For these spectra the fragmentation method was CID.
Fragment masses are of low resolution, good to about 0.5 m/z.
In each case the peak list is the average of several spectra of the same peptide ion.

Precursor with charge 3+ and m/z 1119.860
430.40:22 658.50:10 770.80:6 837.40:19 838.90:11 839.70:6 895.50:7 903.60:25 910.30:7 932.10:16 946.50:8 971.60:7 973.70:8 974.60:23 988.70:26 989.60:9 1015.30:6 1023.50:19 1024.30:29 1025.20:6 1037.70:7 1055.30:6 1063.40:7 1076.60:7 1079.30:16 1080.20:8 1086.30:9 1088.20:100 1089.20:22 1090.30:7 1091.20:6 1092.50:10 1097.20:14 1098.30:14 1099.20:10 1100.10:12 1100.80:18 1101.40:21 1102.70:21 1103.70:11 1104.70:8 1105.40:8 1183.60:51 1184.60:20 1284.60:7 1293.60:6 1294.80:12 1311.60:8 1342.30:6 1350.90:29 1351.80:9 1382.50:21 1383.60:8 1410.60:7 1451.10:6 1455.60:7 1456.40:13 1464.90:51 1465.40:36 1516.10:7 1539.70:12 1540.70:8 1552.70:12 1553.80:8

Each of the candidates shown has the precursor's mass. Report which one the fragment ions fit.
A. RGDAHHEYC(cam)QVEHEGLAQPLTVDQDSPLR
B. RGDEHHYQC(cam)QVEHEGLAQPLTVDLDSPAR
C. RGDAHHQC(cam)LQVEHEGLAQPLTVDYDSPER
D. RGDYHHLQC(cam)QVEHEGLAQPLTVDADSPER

Candidate B, RGDEHHYQC(cam)QVEHEGLAQPLTVDLDSPAR. Per candidate, the matched b and y ions number 3 for A, 25 for B, 2 for C and 6 for D.

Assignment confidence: 0.99
Explained peaks: y4 = 430.40 | y6 = 658.50 | b13^2 = 838.90 | b7 = 895.50 | b14^2 = 903.60 | y17^2 = 910.30 | b15^2 = 932.10 | y9 = 973.70 | y18^2 = 974.60 | b16^2 = 988.70 | b8 = 1023.50 | y19^2 or b17^2 = 1024.30 | b18-H2O^2 or y20-H2O^2 = 1079.30 | b18^2 or y20^2 = 1088.20 | y11 or b9 = 1183.60 | b10 or y12 = 1311.60 | b23^2 = 1350.90 | y24^2 = 1382.50 | b11 = 1410.60 | y25^2 = 1451.10 | b25^2 = 1464.90 | b12 = 1539.70 | b12 M+1 = 1540.70 | y15 = 1552.70 | y15 M+1 = 1553.80